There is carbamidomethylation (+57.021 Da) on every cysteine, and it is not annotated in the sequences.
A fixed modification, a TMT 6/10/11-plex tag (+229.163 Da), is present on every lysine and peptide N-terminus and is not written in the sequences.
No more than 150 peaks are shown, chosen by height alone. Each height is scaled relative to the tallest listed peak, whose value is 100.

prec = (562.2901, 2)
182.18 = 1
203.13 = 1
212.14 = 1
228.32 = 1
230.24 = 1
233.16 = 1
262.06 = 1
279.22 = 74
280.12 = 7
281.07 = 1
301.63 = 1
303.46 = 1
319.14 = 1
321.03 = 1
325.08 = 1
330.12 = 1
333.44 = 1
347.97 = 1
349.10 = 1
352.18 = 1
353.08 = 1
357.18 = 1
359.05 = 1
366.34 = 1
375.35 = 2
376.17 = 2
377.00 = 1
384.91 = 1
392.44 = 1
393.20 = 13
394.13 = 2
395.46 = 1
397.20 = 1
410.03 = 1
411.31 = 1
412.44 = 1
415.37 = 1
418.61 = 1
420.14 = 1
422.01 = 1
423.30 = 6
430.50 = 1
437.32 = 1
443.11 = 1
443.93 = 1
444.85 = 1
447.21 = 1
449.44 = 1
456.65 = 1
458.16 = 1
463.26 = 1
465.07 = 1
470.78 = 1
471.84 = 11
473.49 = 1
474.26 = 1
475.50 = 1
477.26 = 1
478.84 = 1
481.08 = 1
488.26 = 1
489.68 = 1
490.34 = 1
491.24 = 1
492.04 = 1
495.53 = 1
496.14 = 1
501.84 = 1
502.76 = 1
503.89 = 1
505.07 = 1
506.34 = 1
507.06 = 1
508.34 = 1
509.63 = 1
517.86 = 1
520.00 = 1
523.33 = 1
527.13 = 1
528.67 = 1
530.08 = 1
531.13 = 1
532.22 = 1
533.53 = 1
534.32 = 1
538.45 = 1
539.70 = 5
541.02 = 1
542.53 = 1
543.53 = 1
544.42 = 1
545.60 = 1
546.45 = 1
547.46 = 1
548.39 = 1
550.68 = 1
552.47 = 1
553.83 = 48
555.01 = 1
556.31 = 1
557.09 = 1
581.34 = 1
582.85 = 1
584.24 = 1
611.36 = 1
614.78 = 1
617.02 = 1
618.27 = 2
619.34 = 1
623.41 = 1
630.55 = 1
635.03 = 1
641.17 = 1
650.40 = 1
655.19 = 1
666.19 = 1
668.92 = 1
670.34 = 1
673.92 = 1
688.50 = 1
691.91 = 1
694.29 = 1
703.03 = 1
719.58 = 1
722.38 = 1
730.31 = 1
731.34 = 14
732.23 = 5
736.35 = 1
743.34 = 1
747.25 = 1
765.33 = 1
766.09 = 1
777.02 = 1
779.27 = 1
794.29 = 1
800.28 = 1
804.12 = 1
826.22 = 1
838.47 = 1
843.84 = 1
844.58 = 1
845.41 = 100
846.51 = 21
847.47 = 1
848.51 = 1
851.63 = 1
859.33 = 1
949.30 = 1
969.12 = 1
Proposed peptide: EVCINPY - 98%
Chemical formula: C47[13C]4H79N10[15N]O15S
Explained intensity: 64%
Cleavages seen: 3 of 6
Observed mass: 1122.566 Da
Cleavage: one end was not made by the enzyme
Annotated peaks: [(279.22, "y2"), (393.20, "y3"), (394.13, "y3 13C"), (618.27, "b3"), (619.34, "b3 13C"), (731.34, "b4"), (732.23, "b4 13C"), (845.41, "b5"), (846.51, "b5 13C")]

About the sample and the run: The sample analysed here came from Homo sapiens. Conditions of this sample: material: cells (streptavidin-enriched proximity-labeled proteins); genotype: doxycycline-inducible AT1R-APEX overexpression; extract: biotin-streptavidin enrichment; method: TMT multiplexed labeling, Orbitrap. Proteins were proteolysed with trypsin. Peptide fragmentation: CID. The fragment scans are low resolution (about ±0.5 m/z).